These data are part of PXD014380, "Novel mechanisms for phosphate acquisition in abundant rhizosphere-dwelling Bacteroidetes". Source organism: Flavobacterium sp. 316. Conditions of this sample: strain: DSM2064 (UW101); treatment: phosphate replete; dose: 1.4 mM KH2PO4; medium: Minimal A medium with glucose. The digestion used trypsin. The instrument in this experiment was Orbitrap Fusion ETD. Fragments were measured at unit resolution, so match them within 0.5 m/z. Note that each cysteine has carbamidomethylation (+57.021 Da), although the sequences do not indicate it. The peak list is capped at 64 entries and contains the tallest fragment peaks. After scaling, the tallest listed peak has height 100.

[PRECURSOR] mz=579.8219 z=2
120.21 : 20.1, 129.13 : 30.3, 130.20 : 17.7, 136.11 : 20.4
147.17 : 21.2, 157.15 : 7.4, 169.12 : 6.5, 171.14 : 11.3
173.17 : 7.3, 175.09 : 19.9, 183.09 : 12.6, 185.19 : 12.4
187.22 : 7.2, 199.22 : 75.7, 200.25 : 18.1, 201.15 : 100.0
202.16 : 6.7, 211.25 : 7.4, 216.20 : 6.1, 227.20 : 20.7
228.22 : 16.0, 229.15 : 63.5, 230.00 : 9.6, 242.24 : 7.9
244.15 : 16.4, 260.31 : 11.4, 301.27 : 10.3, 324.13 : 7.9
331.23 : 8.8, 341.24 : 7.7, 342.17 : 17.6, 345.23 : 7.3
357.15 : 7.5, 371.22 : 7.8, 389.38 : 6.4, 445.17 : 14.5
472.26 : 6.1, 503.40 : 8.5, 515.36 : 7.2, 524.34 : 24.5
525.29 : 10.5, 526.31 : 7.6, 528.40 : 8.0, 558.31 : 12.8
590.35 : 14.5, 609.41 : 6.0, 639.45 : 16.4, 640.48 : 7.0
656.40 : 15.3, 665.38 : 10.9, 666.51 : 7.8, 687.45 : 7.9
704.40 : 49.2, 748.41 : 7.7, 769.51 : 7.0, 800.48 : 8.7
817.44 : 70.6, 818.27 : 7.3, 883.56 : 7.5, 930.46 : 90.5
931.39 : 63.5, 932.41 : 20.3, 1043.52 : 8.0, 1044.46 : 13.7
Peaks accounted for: none made
Putative peptide: no confident match
Measured neutral mass: 1157.629 Da